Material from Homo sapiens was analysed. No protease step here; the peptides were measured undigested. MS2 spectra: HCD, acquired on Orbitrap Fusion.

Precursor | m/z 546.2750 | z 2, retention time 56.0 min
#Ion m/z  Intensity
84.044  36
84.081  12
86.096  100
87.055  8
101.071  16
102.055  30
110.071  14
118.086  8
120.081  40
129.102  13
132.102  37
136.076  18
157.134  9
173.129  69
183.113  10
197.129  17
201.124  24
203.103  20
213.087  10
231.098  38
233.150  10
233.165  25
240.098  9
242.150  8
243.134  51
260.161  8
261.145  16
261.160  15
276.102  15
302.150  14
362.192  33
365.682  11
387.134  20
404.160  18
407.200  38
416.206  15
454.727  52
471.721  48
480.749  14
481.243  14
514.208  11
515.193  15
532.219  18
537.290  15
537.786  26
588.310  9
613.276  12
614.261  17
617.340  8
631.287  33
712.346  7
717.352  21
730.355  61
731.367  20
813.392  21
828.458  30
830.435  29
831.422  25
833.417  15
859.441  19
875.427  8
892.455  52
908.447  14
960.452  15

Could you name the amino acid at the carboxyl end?
It is leucine or isoleucine (L/I).

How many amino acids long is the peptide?
9 residues.

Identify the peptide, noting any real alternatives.
QQM[+15.9949]QVVTEL (very high, 99%)

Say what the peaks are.
84.044 -> immonium E-H2O, 86.096 -> immonium L/I, 101.071 -> a1, 102.055 -> immonium E, 132.102 -> y1, 240.098 -> b2-NH3, 243.134 -> y2-H2O, 261.145 -> y2, 362.192 -> y3, 387.134 -> b3-NH3, 404.160 -> b3, 514.208 -> b4-H2O, 515.193 -> b4-NH3, 532.219 -> b4, 613.276 -> b5-H2O, 614.261 -> b5-NH3, 631.287 -> b5, 712.346 -> b6-H2O, 730.355 -> b6, 813.392 -> b7-H2O, 960.452 -> b8

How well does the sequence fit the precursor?
The expected m/z is 546.2737, making the error +2.4 ppm.

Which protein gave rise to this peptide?
Homeobox protein PKNOX1 (PKNOX1, P55347), residues 16 to 24.

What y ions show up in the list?
y1, y2 and y3.

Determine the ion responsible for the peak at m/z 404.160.
Identity of m/z 404.160: b3 - the first 3 residues (QQM), charge 1+.